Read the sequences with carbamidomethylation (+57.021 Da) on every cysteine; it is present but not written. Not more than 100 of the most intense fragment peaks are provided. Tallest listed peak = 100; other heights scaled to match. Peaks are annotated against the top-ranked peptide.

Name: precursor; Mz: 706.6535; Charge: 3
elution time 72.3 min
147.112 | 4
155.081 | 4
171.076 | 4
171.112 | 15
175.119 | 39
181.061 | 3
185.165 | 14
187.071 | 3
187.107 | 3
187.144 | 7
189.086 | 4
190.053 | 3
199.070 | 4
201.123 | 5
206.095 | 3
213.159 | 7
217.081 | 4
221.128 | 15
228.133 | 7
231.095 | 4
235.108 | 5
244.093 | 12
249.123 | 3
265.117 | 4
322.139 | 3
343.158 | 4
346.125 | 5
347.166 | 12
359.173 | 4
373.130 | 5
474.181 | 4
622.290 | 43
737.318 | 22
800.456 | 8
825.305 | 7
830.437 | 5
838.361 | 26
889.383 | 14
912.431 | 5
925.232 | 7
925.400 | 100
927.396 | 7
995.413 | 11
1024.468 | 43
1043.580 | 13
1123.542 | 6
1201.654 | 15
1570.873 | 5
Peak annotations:
171.076  int. ST-H2O
171.112  b2
175.119  y1
187.107  int. VS
189.086  int. ST
199.070  int. TD-H2O
217.081  int. TD
228.133  int. QV
231.095  int. TE
244.093  int. DQ
265.117  int. YT
322.139  int. GYT
343.158  int. DQV
346.125  int. TED
347.166  y3
359.173  b4
474.181  int. TEDQ
622.290  y5
737.318  y6
838.361  y7
925.400  y8
995.413  b9
1024.468  y9
1123.542  y10
Interpretation: GIMGYTEDQVVSTDFQGDR
Reliability: confident
Modified residues: none
Molecular formula: C89H136N24O34S
Theoretical neutral mass: 2116.9371 Da
Share of listed intensity explained: 70%
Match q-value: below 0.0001
Neutral mass: 2116.939 Da
Order not shown by the fragments: G1-I2, M3-G4, Y5-Q9, F15-Q16, G17-D18

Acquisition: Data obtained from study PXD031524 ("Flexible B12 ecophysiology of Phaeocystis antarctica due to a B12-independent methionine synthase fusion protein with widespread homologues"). The biological material was derived from Phaeocystis antarctica. Tryptic digests of culture proteins; trap and C18 reverse-phase nano-LC (140 min gradient) on a Q Exactive Orbitrap, data-dependent top-10 MS2, label-free. The digestion used trypsin. The peptides were measured on Q Exactive.